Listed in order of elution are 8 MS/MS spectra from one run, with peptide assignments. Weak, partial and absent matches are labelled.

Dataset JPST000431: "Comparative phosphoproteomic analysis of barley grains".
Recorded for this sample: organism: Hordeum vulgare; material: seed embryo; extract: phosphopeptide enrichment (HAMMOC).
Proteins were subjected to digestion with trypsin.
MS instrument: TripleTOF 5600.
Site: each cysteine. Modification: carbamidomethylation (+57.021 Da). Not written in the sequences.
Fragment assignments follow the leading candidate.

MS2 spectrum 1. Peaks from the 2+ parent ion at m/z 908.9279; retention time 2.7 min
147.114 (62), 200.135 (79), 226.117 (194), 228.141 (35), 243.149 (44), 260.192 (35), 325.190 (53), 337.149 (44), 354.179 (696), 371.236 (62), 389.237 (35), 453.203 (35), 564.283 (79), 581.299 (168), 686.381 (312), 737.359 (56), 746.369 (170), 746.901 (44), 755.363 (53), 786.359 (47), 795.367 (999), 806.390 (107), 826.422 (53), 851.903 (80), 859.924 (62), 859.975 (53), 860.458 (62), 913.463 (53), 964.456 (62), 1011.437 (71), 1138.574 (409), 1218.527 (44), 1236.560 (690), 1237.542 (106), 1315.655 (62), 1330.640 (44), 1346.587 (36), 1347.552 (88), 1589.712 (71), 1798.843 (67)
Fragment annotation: [(147.114, "y1"), (226.117, "internal PQ"), (325.190, "b3"), (354.179, "internal PQQ"), (371.236, "y3-H2O"), (389.237, "y3"), (564.283, "b5-NH3"), (581.299, "b5"), (686.381, "y6"), (746.369, "y14-H3PO4++"), (786.359, "y14-H2O++"), (795.367, "y14++"), (826.422, "y8-H3PO4"), (851.903, "y15++"), (859.924, "parent-H3PO4++"), (913.463, "y9-H3PO4"), (1011.437, "y9"), (1138.574, "y11-H3PO4"), (1218.527, "y11-H2O"), (1236.560, "y11"), (1330.640, "b13-H3PO4"), (1346.587, "y12-H2O"), (1589.712, "y14")]
Rank 1: NLPQQPQSAS[Phospho]PAEELK [probable, 95%]

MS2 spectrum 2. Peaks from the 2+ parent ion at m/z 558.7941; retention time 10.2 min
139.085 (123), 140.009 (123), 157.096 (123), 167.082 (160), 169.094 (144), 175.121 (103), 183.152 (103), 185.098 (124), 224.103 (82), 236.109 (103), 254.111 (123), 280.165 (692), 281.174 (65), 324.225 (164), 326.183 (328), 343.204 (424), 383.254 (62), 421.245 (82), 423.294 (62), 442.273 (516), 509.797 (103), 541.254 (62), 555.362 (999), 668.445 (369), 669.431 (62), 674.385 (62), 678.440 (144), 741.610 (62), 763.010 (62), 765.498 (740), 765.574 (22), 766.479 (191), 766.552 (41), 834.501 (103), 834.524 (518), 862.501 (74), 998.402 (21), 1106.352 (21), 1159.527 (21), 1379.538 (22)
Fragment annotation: [(140.009, "a1"), (167.082, "b2-H3PO4"), (175.121, "y1"), (254.111, "b3-H3PO4"), (324.225, "internal PLL"), (326.183, "y3-NH3"), (343.204, "y3"), (383.254, "y7++"), (423.294, "internal PLLV"), (442.273, "y4"), (509.797, "parent-H3PO4++"), (555.362, "y5"), (668.445, "y6"), (765.498, "y7"), (834.524, "y8-H2O")]
Rank 1: S[Phospho]PSPLLVPAR [uncertain, 60%] / SPS[Phospho]PLLVPAR [outside chance, 35%]
The doubt is over which residue is modified.

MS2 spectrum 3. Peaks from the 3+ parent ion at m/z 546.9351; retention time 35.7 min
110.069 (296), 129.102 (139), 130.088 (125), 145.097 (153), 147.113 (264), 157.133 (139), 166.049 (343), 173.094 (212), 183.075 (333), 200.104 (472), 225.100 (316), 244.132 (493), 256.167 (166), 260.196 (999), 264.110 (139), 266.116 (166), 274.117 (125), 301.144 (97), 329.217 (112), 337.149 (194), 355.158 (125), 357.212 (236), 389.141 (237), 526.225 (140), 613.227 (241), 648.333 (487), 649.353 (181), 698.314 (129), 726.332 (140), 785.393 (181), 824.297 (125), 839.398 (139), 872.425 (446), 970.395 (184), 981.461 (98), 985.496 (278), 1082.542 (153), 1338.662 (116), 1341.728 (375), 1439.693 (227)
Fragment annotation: [(110.069, "imm. H"), (129.102, "y1-H2O"), (130.088, "y1-NH3"), (145.097, "internal TA-CO"), (147.113, "y1"), (173.094, "internal TA"), (183.075, "b2-NH3"), (200.104, "b2"), (225.100, "internal SH"), (256.167, "internal AAL"), (260.196, "y2"), (355.158, "b4-NH3"), (357.212, "y3-H2O"), (648.333, "y6-H3PO4"), (785.393, "y7-H3PO4"), (872.425, "y8-H3PO4"), (970.395, "y8"), (985.496, "y9-H3PO4"), (1338.662, "y12"), (1341.728, "y13-H3PO4"), (1439.693, "y13")]
Rank 1: AQTAALISHGS[Phospho]FDLK [secure, 99%]

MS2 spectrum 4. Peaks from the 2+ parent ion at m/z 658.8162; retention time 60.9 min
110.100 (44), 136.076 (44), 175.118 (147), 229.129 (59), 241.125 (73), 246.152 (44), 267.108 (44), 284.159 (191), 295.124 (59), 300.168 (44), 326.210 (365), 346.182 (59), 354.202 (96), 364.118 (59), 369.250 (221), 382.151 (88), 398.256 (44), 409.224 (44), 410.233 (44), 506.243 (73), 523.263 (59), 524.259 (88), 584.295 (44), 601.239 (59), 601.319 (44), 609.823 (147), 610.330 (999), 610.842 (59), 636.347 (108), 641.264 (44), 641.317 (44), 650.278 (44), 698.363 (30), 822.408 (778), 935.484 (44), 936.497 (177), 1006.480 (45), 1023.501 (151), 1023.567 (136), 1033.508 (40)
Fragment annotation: [(136.076, "imm. Y"), (175.118, "y1"), (229.129, "y2-NH3"), (246.152, "y2"), (267.108, "a2"), (284.159, "b3-H3PO4"), (409.224, "y3"), (506.243, "y4-NH3"), (523.263, "y4"), (609.823, "parent-H3PO4++"), (636.347, "y5"), (822.408, "y7"), (935.484, "y8")]
Rank 1: T[Phospho]LSLGELNYAR [uncertain, 55%] / TLS[Phospho]LGELNYAR [uncertain, 45%]
The doubt is over which residue is modified.

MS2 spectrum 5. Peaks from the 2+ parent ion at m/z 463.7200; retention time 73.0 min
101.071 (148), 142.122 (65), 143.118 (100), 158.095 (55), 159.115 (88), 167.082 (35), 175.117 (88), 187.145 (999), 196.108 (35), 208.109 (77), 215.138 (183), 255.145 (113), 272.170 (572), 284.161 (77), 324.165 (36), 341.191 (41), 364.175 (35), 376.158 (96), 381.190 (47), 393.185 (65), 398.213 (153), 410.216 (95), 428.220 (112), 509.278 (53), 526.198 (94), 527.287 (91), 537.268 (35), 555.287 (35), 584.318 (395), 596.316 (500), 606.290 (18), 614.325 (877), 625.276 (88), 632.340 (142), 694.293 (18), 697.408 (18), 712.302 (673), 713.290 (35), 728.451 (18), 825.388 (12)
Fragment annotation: [(158.095, "y1-NH3"), (175.117, "y1"), (187.145, "a2"), (215.138, "b2"), (255.145, "y2-NH3"), (272.170, "y2"), (284.161, "b3-H2O"), (341.191, "y3-H3PO4"), (428.220, "y4-H3PO4"), (526.198, "y4"), (527.287, "y5-H3PO4"), (614.325, "y6-H3PO4"), (625.276, "y5"), (694.293, "y6-H2O"), (712.302, "y6"), (825.388, "y7")]
Rank 1: TLSVSS[Phospho]PR [probable, 95%]

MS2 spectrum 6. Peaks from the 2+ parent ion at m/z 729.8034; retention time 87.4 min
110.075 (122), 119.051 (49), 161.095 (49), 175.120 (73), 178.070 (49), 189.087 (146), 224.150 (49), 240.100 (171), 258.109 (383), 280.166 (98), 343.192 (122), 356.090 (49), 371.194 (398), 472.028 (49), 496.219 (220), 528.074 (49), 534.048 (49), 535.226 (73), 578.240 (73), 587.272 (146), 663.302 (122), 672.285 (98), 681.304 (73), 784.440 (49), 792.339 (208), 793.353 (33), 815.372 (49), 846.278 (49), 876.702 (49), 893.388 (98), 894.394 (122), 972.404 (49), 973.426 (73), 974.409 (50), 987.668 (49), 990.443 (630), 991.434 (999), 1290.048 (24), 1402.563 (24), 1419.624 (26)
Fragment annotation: [(161.095, "a2"), (175.120, "y1"), (189.087, "b2"), (258.109, "b3-H3PO4"), (356.090, "b3"), (371.194, "b4-H3PO4"), (663.302, "y5"), (792.339, "y6"), (893.388, "y7"), (973.426, "y8-NH3"), (990.443, "y8")]
Rank 1: TSS[Phospho]LPTETEEER [probable, 90%]

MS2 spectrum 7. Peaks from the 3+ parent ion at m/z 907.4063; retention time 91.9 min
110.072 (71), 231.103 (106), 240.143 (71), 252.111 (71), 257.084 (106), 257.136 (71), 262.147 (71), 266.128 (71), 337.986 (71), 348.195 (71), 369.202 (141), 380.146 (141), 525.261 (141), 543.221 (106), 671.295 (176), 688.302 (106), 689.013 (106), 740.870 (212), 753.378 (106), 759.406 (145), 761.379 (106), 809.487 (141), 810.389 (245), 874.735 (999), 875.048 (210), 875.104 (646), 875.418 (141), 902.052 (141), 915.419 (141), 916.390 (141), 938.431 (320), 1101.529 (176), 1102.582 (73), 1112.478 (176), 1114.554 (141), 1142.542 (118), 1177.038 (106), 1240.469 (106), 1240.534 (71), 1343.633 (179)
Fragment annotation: [(110.072, "imm. H"), (252.111, "internal HGG"), (369.202, "y3"), (688.302, "b6-H3PO4"), (753.378, "y6"), (810.389, "y7"), (874.735, "parent-H3PO4+++"), (915.419, "b8-H3PO4"), (1101.529, "y10"), (1112.478, "b9"), (1142.542, "b10-H3PO4"), (1240.534, "b10"), (1343.633, "y13")]
Rank 1: [Acetyl]-AERGS[Phospho]YVQVQHGGQYGAGQQQHGR [probable, 85%] / [Acetyl]-AERGSY[Phospho]VQVQHGGQYGAGQQQHGR [outside chance, 5%]
The doubt is over which residue is modified.

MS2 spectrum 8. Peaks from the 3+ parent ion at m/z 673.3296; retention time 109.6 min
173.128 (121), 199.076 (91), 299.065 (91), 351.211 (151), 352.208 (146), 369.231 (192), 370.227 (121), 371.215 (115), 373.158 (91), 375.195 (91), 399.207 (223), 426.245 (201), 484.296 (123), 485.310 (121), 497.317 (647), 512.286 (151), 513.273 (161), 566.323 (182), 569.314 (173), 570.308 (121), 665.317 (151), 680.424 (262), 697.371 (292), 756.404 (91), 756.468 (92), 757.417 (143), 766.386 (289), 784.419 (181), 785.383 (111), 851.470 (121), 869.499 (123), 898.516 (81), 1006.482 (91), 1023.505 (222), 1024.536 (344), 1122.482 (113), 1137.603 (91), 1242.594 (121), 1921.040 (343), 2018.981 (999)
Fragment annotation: [(351.211, "internal PPR"), (371.215, "a3"), (399.207, "b3"), (426.245, "y8-H3PO4++"), (484.296, "a4"), (497.317, "y4"), (512.286, "b4"), (569.314, "b5"), (697.371, "b6"), (766.386, "b7-H2O"), (851.470, "y8-H3PO4"), (1023.505, "y10-H3PO4")]
Rank 1: RQNLGQSLGDGDIS[Phospho]PPRK [probable, 90%]